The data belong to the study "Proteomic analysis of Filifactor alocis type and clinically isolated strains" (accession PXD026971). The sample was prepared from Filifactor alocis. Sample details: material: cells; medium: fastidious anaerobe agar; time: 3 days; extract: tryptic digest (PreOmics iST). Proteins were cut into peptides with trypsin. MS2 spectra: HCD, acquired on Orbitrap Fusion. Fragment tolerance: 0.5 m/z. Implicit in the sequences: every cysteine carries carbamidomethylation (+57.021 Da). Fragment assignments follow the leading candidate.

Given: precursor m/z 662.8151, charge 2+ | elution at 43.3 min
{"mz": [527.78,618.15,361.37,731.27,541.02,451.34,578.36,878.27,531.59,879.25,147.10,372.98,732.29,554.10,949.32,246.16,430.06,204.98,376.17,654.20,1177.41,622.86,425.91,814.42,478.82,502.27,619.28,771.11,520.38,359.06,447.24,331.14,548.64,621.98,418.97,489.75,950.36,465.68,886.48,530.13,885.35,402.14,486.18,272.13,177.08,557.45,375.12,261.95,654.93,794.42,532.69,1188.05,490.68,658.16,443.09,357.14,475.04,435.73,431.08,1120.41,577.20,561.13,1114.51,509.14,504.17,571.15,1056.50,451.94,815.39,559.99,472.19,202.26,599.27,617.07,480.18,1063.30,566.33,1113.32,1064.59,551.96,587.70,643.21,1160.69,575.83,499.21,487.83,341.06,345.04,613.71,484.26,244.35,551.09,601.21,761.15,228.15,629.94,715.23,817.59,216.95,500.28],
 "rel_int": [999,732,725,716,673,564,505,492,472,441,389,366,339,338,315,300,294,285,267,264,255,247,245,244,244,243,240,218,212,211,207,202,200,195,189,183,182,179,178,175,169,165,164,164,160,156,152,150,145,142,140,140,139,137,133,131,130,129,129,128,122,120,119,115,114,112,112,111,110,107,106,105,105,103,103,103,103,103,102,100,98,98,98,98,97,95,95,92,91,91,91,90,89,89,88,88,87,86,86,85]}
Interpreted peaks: {"147.10": "y_1", "246.16": "y_2", "375.12": "y_3", "504.17": "y_4", "618.15": "y_5", "731.27": "y_6", "878.27": "y_7", "949.32": "y_8", "1063.30": "y_9", "1120.41": "y_10", "1177.41": "y_11", "204.98": "b_2", "261.95": "b_3", "376.17": "b_4", "486.18": "y_4-H2O", "601.21": "y_5-NH3", "359.06": "b_4-NH3", "430.06": "b_5-NH3", "177.08": "a_2", "357.14": "y_3-H2O or y_6-H2O²⁺", "619.28": "y_5 13C", "732.29": "y_6 13C"}
Putative peptide: FGGNAM[+15.9949]INEEVK 99%
Modifications: oxidation on M6 | Elemental formula: C56H89N15O20S | Mass error: +2.1 ppm | Matched intensity: 29% | Residues whose order the peaks leave open: none